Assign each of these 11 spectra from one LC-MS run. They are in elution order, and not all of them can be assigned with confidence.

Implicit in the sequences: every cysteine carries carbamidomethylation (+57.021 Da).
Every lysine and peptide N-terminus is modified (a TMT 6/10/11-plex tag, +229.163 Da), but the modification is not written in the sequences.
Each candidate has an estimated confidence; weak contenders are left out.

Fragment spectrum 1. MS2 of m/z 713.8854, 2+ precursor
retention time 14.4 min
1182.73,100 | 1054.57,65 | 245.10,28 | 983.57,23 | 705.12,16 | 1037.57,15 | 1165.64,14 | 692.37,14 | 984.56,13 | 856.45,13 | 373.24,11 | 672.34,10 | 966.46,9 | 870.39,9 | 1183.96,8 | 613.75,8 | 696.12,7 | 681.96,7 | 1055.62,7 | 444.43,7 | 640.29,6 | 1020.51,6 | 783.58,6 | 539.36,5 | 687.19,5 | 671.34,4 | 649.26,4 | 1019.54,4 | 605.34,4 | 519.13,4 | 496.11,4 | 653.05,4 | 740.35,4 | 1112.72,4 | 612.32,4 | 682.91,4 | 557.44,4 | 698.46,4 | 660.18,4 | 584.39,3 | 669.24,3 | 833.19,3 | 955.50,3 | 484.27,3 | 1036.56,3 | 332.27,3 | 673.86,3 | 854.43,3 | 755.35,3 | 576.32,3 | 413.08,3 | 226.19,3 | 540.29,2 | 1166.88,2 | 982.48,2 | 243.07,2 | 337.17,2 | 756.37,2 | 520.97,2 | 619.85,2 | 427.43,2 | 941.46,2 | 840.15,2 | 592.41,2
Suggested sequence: no peptide assigned

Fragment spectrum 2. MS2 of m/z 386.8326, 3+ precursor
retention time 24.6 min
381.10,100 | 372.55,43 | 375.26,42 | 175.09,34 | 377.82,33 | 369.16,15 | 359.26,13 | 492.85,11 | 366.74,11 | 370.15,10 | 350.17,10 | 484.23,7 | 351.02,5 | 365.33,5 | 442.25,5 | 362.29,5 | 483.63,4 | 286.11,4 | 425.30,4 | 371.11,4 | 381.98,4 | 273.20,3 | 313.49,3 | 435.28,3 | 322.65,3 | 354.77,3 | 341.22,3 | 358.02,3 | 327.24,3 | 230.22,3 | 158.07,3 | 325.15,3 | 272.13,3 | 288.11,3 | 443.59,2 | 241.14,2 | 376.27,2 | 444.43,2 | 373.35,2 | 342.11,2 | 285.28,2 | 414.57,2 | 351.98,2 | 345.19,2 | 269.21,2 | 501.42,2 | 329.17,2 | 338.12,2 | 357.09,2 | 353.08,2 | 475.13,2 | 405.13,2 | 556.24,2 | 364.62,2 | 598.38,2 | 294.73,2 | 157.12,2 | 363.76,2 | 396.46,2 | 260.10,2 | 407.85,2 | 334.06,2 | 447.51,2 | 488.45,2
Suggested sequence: no confident match

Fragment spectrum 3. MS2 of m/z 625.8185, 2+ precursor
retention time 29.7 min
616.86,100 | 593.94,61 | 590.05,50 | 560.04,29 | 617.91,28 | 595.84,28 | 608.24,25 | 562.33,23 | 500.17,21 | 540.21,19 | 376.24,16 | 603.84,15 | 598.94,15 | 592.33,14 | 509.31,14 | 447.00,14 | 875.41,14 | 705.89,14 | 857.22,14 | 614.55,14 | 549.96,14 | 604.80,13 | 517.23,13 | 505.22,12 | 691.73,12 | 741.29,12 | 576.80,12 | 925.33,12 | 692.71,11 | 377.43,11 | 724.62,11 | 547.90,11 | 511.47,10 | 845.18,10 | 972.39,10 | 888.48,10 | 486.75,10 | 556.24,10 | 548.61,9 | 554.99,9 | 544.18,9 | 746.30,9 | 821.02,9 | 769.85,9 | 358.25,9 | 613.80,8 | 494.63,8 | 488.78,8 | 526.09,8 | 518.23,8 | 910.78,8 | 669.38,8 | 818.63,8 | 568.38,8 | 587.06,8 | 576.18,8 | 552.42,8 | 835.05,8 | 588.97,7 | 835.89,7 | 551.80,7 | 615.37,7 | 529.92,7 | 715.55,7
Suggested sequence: none found

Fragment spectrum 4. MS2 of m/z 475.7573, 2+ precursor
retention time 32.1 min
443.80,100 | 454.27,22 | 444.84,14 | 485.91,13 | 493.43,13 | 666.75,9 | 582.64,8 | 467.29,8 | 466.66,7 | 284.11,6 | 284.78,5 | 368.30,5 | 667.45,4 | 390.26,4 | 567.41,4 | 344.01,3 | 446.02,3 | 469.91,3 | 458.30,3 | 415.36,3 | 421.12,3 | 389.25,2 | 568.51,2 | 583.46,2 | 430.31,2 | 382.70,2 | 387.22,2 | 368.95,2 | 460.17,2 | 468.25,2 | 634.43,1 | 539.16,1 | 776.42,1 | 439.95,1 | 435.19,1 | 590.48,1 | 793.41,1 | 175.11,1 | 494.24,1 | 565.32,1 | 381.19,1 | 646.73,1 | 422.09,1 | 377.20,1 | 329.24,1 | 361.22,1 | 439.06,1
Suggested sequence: not identified

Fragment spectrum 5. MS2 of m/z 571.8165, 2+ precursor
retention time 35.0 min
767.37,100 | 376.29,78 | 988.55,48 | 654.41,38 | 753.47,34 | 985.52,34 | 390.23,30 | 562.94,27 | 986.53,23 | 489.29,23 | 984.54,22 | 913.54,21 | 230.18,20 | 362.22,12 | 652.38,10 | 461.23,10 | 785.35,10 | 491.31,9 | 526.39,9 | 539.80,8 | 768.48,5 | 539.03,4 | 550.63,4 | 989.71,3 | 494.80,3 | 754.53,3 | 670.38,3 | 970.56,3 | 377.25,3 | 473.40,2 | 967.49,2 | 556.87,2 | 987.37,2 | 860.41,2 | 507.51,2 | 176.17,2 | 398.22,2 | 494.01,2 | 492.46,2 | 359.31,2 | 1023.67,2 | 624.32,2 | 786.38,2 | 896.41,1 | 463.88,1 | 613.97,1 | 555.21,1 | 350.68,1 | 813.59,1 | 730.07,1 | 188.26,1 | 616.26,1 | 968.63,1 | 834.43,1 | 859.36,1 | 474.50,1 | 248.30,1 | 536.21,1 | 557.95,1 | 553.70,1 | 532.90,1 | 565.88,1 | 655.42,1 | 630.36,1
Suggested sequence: unidentified

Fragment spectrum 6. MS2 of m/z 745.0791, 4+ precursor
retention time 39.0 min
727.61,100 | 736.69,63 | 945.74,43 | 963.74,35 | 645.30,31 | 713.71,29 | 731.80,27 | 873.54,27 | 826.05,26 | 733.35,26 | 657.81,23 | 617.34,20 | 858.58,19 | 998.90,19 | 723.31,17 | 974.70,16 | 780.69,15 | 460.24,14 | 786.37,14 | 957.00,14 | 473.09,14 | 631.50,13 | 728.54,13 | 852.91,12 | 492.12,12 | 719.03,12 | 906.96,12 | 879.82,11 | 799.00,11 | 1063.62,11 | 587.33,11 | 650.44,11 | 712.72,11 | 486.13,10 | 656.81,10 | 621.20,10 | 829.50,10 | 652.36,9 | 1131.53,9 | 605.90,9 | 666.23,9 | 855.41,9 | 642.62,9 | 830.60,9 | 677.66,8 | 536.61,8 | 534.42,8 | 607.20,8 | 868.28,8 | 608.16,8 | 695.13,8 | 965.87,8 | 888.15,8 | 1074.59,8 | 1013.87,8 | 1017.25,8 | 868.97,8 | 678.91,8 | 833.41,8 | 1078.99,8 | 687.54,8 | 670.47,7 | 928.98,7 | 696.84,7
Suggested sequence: CTLPEHESPSQDISDACEAESTER [fairly confident]
Mods: only the fixed ones; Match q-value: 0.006; Protein: Leucine-rich repeat flightless-interacting protein 1 (LRRFIP1, Q32MZ4); Protein positions: 726-749
What each peak is:
- 963.74: b15++
- 998.90: b16++
- 492.12: y4+
- 621.20: y5+
- 1074.59: y19++
- 1078.99: b17++

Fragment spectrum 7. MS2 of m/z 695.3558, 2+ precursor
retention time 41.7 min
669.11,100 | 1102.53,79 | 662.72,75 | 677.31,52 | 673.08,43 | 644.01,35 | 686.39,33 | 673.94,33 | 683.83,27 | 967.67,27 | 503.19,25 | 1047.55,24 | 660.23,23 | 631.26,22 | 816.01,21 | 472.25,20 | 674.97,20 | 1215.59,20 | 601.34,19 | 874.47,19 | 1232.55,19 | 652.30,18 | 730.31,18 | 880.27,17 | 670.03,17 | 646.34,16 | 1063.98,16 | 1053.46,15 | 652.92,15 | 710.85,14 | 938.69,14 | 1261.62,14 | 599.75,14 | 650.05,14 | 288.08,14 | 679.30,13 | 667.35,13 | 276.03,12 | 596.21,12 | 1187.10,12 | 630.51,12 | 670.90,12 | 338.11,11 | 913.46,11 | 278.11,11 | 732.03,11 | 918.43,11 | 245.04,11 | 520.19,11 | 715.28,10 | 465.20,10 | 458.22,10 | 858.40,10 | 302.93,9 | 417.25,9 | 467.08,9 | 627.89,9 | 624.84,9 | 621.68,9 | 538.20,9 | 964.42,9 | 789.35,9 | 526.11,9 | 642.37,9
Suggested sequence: LEEENEELR [fairly confident]
Mods: only the fixed ones; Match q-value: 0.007; Protein: Microtubule cross-linking factor 2 (MTCL2, O94964); Protein positions: 327-335
What each peak is:
- 1102.53: b7+
- 686.39: parent-H2O++
- 1047.55: y8+
- 660.23: y5+
- 472.25: b2+
- 1215.59: b8+
- 601.34: b3+
- 730.31: b4+
- 288.08: y2+
- 918.43: y7+
- 417.25: y3+
- 789.35: y6+

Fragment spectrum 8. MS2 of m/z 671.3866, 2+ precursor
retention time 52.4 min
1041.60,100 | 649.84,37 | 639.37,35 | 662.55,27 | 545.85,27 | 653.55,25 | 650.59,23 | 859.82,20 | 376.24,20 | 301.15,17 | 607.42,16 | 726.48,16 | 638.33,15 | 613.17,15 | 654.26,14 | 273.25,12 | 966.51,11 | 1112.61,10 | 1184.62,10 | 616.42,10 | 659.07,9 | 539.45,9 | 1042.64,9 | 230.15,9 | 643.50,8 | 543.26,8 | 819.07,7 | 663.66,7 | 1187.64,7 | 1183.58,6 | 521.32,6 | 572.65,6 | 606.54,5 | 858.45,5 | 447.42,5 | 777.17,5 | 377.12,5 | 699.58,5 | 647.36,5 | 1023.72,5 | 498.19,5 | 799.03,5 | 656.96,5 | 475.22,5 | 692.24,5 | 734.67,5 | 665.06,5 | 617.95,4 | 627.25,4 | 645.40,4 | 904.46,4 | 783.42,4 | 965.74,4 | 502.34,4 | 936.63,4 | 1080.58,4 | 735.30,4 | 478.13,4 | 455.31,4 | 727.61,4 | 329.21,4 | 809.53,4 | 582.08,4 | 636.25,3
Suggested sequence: APSQLPLSGSR [tentative]
What each peak is:
- 1041.60: y10+
- 662.55: parent-H2O++
- 301.15: b1+
- 726.48: b5+
- 613.17: b4+
- 273.25: a1+
- 616.42: y6+
- 1042.64: y10+ M+1
- 521.32: y10++
- 502.34: y5-NH3+
- 936.63: b7+
- 1080.58: b9+
- 727.61: b5+ M+1

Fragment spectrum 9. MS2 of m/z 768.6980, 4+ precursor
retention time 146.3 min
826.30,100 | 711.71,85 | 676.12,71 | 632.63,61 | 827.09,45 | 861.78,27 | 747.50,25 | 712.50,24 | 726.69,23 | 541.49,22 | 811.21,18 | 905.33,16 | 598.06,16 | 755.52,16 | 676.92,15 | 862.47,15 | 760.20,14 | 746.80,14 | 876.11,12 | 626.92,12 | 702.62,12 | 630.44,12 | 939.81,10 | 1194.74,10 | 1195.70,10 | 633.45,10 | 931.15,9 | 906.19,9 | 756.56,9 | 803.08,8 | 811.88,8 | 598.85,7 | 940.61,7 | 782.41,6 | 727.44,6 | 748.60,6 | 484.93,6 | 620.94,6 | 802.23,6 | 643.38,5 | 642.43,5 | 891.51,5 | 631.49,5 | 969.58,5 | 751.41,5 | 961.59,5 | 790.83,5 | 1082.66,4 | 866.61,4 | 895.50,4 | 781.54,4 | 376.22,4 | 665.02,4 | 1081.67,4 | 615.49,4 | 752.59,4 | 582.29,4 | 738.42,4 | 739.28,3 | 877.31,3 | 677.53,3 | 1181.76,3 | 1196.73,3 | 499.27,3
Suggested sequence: AVVMPLQLIQEQAASPNAEIHILK [confident]
Mods: only the fixed ones; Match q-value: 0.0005; Protein: Kinesin-like protein KIF22 (KIF22, Q14807); Protein positions: 529-552
What each peak is:
- 826.30: b13++
- 711.71: y11++
- 676.12: y10++
- 632.63: y9++
- 861.78: b14++
- 811.21: y13++
- 905.33: b15++
- 598.06: b9++
- 746.80: y12++
- 626.92: y15+++
- 630.44: b4+
- 939.81: y15++
- 1194.74: b9+
- 631.49: b4+ M+1
- 376.22: y1+
- 1081.67: b8+
- 499.27: b3+

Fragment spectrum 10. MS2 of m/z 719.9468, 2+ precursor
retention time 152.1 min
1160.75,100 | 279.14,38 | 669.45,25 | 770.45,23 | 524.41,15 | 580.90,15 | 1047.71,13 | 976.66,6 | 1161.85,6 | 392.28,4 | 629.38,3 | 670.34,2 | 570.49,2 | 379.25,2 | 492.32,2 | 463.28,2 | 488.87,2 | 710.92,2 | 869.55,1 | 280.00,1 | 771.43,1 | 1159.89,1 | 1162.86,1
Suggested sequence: not identified

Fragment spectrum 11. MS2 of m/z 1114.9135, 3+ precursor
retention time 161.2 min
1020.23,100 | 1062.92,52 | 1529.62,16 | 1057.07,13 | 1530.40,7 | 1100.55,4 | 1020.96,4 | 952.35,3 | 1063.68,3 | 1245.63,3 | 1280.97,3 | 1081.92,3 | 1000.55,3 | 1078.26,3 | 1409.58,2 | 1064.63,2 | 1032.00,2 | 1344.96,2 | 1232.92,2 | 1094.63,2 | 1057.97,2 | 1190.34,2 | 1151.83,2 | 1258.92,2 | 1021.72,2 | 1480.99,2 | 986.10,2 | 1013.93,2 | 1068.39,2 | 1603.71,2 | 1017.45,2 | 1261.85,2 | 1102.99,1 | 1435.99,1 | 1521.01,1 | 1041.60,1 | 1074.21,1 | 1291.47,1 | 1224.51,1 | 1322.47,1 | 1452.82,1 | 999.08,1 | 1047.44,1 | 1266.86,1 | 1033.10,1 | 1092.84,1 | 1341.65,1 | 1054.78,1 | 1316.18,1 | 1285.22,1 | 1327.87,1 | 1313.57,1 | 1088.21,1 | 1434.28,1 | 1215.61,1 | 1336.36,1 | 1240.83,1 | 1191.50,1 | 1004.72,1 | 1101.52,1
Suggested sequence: none found

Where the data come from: organism=Homo sapiens. Experimental condition: fraction: 2. Proteolytic enzyme: trypsin. Instrument = Orbitrap Fusion Lumos; fragmentation = CID. Fragment m/z values are accurate only to about 0.5.